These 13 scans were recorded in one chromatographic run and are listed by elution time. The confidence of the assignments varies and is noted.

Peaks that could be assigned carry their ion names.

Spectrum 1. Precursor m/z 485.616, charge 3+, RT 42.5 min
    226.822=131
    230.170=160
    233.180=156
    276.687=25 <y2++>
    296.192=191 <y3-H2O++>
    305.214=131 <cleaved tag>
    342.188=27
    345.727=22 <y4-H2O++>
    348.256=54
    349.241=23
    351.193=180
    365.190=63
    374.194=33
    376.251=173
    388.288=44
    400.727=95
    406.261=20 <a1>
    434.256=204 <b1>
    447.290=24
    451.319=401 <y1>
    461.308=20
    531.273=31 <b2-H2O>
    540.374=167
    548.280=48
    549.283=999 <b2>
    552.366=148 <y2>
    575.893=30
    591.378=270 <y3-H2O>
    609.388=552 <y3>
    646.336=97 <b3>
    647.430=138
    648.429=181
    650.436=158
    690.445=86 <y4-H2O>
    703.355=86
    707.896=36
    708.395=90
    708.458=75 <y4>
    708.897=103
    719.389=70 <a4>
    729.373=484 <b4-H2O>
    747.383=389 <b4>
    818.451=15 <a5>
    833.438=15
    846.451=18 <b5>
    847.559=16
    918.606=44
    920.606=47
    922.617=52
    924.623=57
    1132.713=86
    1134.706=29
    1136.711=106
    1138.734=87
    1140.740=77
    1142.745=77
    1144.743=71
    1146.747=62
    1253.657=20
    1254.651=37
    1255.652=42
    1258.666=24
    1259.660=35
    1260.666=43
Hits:
1. [TMTpro]-EDPTVGTK[TMTpro] (99%)
Source protein: Major outer membrane protein (Bd0427, Q6MQN4); Specificity: one end was not made by the enzyme; Order taken from the database: none

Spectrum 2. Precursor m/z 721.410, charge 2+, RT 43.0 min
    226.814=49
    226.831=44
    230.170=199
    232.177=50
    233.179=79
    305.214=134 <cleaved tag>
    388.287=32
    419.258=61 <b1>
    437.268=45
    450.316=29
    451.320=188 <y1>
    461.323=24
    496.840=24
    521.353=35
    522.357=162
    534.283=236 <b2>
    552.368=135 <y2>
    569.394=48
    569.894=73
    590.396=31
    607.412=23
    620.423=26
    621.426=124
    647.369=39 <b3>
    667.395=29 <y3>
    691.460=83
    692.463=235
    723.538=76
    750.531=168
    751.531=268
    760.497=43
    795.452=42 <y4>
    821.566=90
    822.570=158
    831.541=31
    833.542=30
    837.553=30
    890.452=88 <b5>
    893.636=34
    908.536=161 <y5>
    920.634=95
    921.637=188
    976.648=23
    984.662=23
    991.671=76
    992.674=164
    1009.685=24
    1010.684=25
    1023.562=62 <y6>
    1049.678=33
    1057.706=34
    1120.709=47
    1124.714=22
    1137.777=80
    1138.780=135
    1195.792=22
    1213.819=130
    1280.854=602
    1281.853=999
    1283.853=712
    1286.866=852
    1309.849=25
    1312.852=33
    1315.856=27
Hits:
1. [TMTpro]-NN[Deamidated]LQDTK[TMTpro] (90%)
Source protein: DM2 domain-containing protein (Bd1337, Q6MNC2); Order taken from the database: none

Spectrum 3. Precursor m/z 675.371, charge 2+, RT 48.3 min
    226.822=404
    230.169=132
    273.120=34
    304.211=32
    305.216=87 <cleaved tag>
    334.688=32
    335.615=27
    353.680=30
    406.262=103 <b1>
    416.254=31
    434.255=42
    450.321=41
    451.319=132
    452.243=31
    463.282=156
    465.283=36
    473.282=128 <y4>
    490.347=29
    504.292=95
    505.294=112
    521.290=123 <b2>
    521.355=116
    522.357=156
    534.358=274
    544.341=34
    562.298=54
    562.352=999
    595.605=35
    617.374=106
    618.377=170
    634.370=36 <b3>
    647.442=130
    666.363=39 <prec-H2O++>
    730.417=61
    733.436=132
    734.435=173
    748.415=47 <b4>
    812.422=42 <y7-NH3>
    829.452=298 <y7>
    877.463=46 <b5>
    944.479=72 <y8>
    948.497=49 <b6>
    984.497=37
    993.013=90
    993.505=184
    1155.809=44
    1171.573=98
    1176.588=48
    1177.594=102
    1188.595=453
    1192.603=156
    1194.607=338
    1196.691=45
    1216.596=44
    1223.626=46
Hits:
1. [TMTpro]-TDINQ[Deamidated]ALNR (99%)
Order taken from the database: L7-R9

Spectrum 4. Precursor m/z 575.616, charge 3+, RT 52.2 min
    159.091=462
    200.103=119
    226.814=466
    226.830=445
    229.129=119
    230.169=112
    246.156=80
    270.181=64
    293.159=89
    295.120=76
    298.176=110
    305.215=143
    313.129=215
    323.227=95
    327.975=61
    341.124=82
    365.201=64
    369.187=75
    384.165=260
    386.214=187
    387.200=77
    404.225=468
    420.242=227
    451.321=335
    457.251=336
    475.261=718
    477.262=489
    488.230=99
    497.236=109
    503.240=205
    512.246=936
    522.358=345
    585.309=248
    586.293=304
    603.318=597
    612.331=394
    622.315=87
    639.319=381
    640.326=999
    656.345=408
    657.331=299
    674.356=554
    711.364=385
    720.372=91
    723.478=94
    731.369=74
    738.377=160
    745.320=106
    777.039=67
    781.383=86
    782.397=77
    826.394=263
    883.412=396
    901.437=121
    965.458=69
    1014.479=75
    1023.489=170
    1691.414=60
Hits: unknown

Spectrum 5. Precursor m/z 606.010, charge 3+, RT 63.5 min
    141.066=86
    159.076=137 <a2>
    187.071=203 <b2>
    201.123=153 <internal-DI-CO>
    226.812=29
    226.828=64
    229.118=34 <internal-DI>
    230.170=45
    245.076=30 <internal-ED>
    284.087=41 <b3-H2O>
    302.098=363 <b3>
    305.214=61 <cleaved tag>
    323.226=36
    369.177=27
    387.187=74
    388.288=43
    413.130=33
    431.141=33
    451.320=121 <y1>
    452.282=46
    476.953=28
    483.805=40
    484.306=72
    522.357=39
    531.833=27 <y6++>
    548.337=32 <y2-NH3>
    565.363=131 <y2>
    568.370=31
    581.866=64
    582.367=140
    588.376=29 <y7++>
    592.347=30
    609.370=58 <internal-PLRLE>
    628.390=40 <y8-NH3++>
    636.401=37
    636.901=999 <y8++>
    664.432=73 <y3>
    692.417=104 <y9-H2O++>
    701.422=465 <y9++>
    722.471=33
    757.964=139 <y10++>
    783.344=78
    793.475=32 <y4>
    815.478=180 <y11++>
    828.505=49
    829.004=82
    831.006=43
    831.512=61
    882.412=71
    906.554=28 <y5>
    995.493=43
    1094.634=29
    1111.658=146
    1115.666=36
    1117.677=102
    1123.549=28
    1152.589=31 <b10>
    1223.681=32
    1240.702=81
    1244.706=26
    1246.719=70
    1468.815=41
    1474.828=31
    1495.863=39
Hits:
1. GEDIEPLRLEVNK[TMTpro] (99%)
Order taken from the database: G1-E2

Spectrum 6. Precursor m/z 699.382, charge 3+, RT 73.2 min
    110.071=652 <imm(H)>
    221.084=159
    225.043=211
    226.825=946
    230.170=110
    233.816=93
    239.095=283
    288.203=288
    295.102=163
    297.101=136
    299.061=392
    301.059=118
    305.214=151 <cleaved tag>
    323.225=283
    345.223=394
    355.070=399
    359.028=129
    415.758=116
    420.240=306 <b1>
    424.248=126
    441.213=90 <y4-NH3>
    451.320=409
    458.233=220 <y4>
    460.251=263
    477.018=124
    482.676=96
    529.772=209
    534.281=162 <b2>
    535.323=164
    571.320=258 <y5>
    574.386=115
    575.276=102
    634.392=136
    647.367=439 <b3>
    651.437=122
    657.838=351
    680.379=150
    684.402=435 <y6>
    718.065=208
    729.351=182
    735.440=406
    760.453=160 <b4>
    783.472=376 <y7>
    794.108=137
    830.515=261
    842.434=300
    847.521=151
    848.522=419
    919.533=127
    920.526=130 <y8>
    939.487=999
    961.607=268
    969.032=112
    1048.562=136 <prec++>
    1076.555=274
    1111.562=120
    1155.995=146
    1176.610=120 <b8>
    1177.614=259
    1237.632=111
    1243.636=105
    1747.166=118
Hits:
1. [TMTpro]-N[Deamidated]NILSAEEHVIIPADR (95%)
Source protein: Fused isobutyryl-CoA mutase (icmF, Q6MLZ8); Order taken from the database: S5-E8, P13-R16

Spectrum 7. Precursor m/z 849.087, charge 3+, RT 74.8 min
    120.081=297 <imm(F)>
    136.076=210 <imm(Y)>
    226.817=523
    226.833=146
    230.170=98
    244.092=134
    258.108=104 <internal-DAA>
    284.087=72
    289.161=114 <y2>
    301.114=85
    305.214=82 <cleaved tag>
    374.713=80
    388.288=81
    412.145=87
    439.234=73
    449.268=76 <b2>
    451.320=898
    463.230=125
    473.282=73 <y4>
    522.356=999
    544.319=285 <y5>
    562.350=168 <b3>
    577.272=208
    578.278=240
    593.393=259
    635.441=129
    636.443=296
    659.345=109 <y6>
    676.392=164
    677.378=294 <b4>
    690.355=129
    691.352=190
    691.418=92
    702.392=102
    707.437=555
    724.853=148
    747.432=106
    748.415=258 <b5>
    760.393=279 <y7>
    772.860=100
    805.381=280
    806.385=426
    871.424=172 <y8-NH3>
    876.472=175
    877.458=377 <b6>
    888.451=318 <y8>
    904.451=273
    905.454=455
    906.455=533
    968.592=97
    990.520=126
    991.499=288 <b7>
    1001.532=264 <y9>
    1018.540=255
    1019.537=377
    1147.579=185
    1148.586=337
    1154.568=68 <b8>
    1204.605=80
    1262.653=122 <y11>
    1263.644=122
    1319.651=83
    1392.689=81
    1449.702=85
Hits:
1. [TMTpro]-SGLN[Deamidated]AENYENFIQTDAAINR (95%)
Order taken from the database: S1-G2, N10-F11, A17-I18, N19-R20

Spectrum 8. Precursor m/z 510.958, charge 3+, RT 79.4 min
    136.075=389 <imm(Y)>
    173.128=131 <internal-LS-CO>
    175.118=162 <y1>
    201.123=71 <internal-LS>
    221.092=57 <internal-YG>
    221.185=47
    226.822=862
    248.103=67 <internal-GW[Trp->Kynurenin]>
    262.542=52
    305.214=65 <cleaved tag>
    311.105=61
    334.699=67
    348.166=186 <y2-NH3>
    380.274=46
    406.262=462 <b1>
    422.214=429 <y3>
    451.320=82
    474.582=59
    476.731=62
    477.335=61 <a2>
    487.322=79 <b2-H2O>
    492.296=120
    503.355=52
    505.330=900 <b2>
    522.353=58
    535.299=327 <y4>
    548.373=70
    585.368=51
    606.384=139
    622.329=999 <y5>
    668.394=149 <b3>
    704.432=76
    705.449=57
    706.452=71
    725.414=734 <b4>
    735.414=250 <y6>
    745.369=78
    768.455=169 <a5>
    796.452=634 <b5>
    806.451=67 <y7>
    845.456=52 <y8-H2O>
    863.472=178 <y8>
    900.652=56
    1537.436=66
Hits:
1. [TMTpro]-TVYGALSLGW[Trp->Kynurenin]R (90%)
Source protein: Molybdopterin oxidoreductase (Bd1609, Q6MML8); Order taken from the database: G9-W10

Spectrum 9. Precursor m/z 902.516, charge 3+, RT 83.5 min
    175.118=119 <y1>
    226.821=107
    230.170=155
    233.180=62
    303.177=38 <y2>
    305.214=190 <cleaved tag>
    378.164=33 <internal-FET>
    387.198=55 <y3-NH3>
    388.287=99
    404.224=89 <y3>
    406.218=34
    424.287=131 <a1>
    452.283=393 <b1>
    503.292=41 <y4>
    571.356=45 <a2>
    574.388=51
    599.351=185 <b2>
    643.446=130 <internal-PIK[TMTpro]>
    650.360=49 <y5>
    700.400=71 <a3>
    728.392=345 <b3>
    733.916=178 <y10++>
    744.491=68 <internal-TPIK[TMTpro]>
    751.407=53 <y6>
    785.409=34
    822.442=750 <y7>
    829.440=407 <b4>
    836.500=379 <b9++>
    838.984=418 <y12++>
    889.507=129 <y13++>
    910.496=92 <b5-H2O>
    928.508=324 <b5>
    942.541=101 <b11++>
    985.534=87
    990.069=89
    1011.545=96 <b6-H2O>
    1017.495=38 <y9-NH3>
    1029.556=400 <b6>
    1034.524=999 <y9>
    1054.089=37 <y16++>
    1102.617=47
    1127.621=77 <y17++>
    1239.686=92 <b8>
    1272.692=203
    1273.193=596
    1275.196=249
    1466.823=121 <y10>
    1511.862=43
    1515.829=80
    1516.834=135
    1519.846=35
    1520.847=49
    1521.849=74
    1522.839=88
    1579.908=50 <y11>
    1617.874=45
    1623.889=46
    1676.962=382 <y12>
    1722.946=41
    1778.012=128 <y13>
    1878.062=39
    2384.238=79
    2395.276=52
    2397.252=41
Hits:
1. [TMTpro]-FFETVTPIK[TMTpro]PDATFVTQR (90%)
Order taken from the database: P10-D11

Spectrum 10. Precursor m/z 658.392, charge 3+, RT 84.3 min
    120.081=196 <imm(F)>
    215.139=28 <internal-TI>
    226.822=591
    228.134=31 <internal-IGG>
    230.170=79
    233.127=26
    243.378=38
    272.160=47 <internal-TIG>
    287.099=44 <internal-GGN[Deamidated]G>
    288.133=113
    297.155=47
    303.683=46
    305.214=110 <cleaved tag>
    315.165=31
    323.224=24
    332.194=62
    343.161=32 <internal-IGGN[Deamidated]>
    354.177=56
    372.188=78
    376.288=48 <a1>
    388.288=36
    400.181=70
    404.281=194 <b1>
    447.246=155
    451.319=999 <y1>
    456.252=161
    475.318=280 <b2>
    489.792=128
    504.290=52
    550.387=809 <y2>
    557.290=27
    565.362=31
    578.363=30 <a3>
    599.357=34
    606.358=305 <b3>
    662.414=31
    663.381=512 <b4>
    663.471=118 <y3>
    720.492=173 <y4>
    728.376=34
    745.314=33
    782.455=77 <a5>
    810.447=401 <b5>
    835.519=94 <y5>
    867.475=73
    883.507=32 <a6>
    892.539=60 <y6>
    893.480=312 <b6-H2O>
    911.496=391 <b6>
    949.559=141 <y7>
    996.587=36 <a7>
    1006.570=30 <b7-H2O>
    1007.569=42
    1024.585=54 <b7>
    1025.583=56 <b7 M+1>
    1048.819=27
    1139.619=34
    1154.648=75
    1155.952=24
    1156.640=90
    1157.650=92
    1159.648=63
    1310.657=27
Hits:
1. [TMTpro]-VAMGFTIGGN[Deamidated]GLVK[TMTpro] (90%)
Source protein: Hypothetical abductin-like protein (Bd2372, Q6MKL6); Order taken from the database: none

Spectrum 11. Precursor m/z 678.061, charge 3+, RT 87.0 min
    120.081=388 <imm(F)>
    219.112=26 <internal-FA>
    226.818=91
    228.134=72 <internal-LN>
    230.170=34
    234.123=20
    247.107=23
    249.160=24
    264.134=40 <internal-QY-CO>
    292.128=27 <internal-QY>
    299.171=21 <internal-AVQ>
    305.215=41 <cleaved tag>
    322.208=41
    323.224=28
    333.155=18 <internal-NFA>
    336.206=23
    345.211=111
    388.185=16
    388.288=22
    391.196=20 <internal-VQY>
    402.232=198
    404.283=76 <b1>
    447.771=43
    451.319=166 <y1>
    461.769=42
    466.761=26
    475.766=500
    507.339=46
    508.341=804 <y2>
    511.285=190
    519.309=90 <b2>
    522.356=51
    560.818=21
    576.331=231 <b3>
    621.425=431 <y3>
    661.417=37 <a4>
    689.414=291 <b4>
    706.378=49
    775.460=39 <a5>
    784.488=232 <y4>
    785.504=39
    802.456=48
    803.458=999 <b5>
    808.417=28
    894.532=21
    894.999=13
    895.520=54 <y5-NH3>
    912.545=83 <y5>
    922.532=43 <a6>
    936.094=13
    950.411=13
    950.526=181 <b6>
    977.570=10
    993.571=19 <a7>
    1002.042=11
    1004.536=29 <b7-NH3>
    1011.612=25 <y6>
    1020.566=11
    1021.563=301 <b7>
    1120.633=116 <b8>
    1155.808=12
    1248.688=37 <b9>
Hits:
1. [TMTpro]-VDGLNFAVQYLGK[TMTpro] (99%)
Specificity: one end was not made by the enzyme; Order taken from the database: none

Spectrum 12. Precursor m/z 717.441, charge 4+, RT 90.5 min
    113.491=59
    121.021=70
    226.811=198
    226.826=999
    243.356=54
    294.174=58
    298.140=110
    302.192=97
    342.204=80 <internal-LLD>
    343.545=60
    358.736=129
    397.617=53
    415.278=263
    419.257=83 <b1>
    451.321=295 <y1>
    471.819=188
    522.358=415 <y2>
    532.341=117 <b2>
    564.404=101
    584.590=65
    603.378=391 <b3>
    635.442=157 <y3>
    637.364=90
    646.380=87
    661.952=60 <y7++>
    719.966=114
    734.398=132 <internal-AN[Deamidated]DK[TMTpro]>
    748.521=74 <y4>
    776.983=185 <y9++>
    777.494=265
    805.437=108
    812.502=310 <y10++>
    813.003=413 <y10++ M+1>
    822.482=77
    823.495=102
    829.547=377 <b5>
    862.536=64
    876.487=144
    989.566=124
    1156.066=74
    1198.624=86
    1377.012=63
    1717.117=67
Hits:
1. [TMTpro]-NLALLLDSVAN[Deamidated]DK[TMTpro]AALIAK[TMTpro] (90%)
Order taken from the database: L6-V9, N11-D12, K13-A15

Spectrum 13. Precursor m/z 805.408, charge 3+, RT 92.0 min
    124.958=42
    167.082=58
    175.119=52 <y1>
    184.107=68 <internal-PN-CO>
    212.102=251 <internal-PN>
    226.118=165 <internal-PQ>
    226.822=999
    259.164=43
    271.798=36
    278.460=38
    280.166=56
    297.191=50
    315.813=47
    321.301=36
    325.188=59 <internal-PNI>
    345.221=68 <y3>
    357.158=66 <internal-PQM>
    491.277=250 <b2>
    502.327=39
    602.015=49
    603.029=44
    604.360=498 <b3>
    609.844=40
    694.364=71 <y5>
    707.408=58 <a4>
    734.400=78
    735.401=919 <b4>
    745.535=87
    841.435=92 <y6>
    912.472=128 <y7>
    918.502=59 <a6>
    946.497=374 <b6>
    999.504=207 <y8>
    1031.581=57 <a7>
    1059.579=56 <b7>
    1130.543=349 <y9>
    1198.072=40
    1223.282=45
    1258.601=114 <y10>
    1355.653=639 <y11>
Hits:
1. [TMTpro]-GEIMPNIPQMSAFWYAVR (90%)
Source protein: Maltose/maltodextrin-binding periplasmic protein (malE, P0AEX9); Order taken from the database: G1-E2, P5-N6, W14-Y15, A16-V17

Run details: The proteins had been digested by trypsin. Tandem mass spectra were obtained on Orbitrap Fusion Lumos.